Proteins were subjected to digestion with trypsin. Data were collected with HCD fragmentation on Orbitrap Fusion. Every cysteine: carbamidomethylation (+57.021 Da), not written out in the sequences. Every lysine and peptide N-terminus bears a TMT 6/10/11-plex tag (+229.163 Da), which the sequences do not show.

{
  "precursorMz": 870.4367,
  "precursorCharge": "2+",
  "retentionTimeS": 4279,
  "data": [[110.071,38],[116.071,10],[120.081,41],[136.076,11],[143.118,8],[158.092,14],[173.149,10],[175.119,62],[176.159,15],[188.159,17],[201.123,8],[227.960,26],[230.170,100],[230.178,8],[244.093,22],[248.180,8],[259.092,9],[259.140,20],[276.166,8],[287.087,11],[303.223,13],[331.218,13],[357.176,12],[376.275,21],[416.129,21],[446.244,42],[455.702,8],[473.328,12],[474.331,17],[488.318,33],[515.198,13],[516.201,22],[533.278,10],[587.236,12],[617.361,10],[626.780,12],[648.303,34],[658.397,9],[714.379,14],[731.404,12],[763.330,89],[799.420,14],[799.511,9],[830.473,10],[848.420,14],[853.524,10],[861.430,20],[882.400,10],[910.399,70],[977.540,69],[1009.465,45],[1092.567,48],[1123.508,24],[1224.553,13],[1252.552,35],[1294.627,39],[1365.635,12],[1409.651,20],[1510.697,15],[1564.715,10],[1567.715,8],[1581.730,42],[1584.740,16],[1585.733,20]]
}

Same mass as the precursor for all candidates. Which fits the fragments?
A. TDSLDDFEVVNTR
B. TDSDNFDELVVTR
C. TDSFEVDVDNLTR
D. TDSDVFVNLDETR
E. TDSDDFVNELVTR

E; TDSDDFVNELVTR.

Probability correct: 99%
Peak labels: 120.081 imm(F), 158.092 y1-NH3, 175.119 y1, 201.123 VT internal, 230.170 tag ion, 244.093 NE internal, 259.140 y2-NH3, 276.166 y2, 303.223 a1, 331.218 b1, 357.176 NEL internal, 446.244 b2, 488.318 y4, 533.278 b3, 617.361 y5, 648.303 b4, 714.379 y6-NH3, 731.404 y6, 763.330 b5, 830.473 y7, 861.430 prec-H2O++, 882.400 a6, 910.399 b6, 977.540 y8, 1009.465 b7, 1092.567 y9, 1123.508 b8, 1224.553 a9, 1252.552 b9, 1294.627 y11, 1365.635 b10, 1409.651 y12